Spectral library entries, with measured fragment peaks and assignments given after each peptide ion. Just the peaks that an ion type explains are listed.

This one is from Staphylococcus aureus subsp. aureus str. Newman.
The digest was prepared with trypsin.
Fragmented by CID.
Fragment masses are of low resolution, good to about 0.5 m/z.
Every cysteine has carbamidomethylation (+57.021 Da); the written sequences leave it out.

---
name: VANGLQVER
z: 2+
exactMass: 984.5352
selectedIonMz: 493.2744
mz: [171.08, 304.21, 403.14, 408.31, 455.13, 483.96, 531.26, 644.39, 701.50, 815.46]
i: [8, 9, 11, 29, 9, 100, 23, 14, 19, 36]
label: ["b2", "y2", "y3", "y7++", "b5", "p-H2O++", "y4", "y5", "y6", "y7"]
Match confidence: 99%

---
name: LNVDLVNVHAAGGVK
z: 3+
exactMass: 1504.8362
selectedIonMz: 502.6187
mz: [211.11, 228.10, 327.18, 426.84, 476.34, 484.30, 532.91, 590.42, 639.95, 697.02, 852.51]
i: [2, 16, 5, 10, 22, 6, 30, 59, 100, 23, 2]
label: ["b2-NH3", "b2", "b3", "y9++", "y10++", "y6-H2O", "y11++", "y12++", "y13++", "y14++", "y9"]
Match confidence: 99%